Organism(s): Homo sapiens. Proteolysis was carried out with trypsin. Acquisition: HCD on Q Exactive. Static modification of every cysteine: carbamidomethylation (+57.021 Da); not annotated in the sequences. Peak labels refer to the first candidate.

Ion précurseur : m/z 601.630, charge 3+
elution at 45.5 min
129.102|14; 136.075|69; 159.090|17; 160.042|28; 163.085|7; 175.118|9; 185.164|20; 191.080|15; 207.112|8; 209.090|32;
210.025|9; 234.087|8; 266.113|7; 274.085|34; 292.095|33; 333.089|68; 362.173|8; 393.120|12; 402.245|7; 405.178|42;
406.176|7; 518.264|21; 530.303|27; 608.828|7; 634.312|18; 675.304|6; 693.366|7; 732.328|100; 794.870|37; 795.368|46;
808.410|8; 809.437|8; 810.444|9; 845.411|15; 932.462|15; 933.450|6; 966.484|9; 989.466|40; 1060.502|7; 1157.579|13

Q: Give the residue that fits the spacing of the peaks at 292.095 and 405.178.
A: The separation is 113.083, consistent with leucine or isoleucine (L/I) at residue mass 113.084.

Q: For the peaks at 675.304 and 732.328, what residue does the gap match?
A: gap=57.024; residue=glycine (G); residue mass=57.021

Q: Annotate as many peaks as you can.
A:
y6: 732.328
Y immonium: 136.075
b3: 405.178
y9: 989.466
b2-H2O: 274.085
b2: 292.095
b4: 518.264
y7: 845.411
y1: 175.118
y10: 1060.502
y5: 675.304

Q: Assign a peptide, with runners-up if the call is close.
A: [Carbamyl]-TM[Oxidation]LLQPAGSLGSYSYR
Est. probability: 90%

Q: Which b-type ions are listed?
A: b2, b3 and b4.

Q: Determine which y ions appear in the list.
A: y1, y5, y6, y7, y9 and y10.

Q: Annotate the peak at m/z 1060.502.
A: The peak at m/z 1060.502 comes from y10, that is, the last 10 residues (AGSLGSYSYR), charge 1+.